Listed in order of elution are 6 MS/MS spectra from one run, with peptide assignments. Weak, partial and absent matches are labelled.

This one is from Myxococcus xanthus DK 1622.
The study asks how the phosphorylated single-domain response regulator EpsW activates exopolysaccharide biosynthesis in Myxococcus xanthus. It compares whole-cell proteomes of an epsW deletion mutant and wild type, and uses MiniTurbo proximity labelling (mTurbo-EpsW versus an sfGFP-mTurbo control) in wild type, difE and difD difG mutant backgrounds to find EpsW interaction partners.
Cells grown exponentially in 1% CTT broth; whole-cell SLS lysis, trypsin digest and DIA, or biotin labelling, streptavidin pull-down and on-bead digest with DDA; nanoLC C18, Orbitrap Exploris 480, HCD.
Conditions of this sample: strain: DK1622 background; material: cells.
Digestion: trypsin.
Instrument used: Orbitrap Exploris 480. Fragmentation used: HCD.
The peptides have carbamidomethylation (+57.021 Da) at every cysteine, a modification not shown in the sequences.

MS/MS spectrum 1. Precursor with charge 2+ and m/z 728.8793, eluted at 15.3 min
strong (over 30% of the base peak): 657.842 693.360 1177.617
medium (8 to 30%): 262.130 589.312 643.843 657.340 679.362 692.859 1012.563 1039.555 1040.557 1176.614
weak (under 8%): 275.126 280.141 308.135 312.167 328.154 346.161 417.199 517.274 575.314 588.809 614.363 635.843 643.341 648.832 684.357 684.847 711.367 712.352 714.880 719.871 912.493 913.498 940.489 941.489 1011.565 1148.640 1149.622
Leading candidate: unidentified
Observed mass: 1455.744 Da

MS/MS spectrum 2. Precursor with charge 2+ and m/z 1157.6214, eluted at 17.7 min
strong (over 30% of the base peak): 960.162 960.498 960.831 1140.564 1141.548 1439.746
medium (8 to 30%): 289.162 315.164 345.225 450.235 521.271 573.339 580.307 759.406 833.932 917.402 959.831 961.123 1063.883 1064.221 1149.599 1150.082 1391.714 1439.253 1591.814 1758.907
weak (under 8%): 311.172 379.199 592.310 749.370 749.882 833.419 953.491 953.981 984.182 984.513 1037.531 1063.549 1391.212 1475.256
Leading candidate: no peptide assigned
Observed mass: 2313.228 Da

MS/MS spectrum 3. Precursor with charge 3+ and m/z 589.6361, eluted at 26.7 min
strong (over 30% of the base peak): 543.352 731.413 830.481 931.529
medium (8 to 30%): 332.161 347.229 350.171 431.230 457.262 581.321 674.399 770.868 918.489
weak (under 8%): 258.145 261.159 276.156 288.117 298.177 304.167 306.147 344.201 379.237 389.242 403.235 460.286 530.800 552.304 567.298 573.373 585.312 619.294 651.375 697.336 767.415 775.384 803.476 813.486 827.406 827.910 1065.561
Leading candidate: LLFERFEHFSGAADK - speculative
Observed mass: 1765.886 Da
Fragment annotation:
697.336	y12^2
770.868	y13^2 +F
827.406	y14^2 +L
918.489	b7-NH3
827.910	y14^2 M+1
Apparently also in the isolation window: TFTVGMPVTVK/2 at m/z 590.33, with y3 347.229, b3 350.171, y5 543.352, y7 731.413, y8 830.481, y9 931.529

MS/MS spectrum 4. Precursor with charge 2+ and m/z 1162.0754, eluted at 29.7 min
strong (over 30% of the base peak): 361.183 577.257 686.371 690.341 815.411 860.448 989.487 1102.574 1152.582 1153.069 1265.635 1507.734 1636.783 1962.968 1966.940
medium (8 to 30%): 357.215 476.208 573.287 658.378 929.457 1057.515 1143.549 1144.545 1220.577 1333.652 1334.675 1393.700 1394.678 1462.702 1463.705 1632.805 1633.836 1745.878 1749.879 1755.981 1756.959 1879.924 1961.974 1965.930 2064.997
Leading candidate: no confident match
Observed mass: 2322.136 Da

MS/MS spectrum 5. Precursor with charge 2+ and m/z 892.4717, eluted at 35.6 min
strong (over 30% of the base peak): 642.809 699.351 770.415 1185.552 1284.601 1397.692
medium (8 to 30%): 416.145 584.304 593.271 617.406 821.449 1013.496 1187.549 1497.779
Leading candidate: none found
Observed mass: 1782.929 Da

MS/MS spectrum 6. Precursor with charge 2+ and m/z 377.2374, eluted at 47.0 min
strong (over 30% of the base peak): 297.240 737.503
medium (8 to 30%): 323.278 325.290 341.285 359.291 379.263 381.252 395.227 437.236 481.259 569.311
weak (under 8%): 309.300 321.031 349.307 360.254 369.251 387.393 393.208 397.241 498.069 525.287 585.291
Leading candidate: unknown
Observed mass: 752.460 Da